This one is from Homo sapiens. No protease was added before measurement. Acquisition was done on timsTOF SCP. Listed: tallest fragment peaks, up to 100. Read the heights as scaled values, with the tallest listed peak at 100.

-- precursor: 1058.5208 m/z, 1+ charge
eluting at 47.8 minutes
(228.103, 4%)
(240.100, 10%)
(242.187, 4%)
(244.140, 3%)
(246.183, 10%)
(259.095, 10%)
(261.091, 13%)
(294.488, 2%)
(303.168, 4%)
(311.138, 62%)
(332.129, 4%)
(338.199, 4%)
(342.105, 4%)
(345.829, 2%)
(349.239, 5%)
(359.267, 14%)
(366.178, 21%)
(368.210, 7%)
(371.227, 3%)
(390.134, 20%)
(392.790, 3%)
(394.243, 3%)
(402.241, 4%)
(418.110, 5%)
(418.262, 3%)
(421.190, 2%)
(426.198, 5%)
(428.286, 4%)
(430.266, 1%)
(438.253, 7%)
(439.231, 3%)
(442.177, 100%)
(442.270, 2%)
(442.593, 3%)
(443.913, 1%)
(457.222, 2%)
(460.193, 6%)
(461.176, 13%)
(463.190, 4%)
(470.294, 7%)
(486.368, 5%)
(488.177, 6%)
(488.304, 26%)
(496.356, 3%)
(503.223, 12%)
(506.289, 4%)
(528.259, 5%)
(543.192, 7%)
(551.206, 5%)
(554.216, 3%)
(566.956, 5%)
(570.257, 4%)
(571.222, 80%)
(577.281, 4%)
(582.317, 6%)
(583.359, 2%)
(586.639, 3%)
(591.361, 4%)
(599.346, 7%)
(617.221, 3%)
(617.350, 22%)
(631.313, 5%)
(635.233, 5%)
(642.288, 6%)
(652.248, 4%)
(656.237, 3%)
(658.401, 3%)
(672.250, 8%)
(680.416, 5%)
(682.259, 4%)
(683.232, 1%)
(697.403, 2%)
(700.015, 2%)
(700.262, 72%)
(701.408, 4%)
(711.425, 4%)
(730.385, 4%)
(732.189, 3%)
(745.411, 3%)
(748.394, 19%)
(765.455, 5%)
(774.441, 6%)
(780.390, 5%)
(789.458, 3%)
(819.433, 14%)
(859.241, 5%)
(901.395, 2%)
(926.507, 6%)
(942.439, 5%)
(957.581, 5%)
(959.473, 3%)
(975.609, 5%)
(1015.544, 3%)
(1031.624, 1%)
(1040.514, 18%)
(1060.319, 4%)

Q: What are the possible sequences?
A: {"(-17.03)-QQAMEELKV": "99%"}

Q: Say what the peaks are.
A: b4 (442.18), b5 (571.22), b6 (700.26), b3 (311.14), y4 (488.30), y5 (617.35), MEE internal (390.13), y6 (748.39), prec-H2O (1040.51), y3 (359.27), y7 (819.43), ME internal (261.09), AMEE internal (461.18), MEEL internal (503.22), y2 (246.18), b2 (240.10), EE internal (259.10), y4-H2O (470.29), y5-H2O (599.35), QAME internal (460.19), y6-H2O (730.39), b6-H2O (682.26), LK internal (242.19), AME internal (332.13), ELK internal (371.23), b6-NH3 (683.23)

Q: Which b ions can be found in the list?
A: b2, b3, b4, b5 and b6.

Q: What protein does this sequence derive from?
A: CAP-Gly domain-containing linker protein 1 (CLIP1, P30622), residues 635 to 643.

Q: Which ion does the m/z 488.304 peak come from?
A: m/z 488.304 represents y4, namely the last 4 residues (ELKV), charge 1+.